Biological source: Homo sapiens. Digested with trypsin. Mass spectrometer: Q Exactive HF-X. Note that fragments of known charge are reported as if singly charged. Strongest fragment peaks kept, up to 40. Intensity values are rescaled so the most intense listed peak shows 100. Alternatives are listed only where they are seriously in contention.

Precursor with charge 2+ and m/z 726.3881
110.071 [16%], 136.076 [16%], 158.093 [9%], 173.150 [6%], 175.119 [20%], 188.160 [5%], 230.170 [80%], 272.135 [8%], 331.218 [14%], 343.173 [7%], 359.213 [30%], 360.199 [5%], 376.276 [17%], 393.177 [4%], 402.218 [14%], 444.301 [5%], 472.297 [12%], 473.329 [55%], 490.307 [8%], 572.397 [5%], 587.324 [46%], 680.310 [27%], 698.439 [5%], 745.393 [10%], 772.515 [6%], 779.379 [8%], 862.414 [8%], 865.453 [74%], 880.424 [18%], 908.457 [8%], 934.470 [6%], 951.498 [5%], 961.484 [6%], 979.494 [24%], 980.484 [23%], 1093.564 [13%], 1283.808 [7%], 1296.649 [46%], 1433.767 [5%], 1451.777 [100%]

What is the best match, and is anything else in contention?
(tmt)-ELN(deam)GTYAIAGGR - 0.99

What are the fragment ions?
136.076 -> Y immonium, 158.093 -> y1-NH3, 175.119 -> y1, 230.170 -> intact tag, 272.135 -> y3-NH3, 331.218 -> a1, 343.173 -> y4-NH3, 359.213 -> b1, 360.199 -> y4, 393.177 -> internal GTYA, 444.301 -> a2, 472.297 -> b2, 587.324 -> b3, 745.393 -> b5, 865.453 -> y9, 908.457 -> b6, 951.498 -> a7, 961.484 -> b7-H2O, 979.494 -> b7, 980.484 -> y10, 1093.564 -> y11, 1451.777 -> p